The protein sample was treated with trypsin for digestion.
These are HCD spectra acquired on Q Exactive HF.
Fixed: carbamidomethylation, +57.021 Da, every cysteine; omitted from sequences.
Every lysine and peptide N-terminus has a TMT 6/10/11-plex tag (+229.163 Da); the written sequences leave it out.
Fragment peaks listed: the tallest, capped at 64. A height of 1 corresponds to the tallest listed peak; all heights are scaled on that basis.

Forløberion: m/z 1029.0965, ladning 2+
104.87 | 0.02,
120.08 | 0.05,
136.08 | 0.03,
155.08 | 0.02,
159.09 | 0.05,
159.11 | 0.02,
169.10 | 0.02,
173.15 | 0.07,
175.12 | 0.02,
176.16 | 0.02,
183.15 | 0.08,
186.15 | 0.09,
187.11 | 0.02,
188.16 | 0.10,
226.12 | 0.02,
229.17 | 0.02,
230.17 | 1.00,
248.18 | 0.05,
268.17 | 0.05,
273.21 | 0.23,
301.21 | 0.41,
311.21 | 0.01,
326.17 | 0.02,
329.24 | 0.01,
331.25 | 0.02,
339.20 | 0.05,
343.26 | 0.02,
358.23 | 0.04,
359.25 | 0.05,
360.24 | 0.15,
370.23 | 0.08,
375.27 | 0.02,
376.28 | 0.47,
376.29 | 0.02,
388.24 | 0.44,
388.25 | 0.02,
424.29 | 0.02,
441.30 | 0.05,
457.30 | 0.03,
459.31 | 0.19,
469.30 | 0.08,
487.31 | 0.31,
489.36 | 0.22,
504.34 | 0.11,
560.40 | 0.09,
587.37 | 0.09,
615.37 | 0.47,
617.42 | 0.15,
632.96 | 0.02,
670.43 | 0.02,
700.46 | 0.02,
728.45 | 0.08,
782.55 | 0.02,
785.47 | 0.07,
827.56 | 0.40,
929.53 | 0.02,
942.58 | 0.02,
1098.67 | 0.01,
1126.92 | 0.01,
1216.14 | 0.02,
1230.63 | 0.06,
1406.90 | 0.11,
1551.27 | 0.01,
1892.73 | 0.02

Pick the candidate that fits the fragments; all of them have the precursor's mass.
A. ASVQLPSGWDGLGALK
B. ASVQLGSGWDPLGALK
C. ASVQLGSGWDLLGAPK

B, ASVQLGSGWDPLGALK.

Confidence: confident, 99%
Annotation: 159.09 (immonium W), 159.11 (int SV-CO), 169.10 (int SV-H2O), 187.11 (int SV), 230.17 (intact tag), 268.17 (int PLG), 273.21 (a1), 301.21 (b1), 326.17 (int DPL), 339.20 (int PLGA), 359.25 (y1-NH3), 360.24 (a2), 370.23 (b2-H2O), 376.28 (y1), 388.24 (b2), 459.31 (a3), 469.30 (b3-H2O), 487.31 (b3), 489.36 (y2), 560.40 (y3), 587.37 (a4), 615.37 (b4), 617.42 (y4), 700.46 (a5), 728.45 (b5), 785.47 (b6), 827.56 (y6), 929.53 (b8), 942.58 (y7), 1230.63 (b10)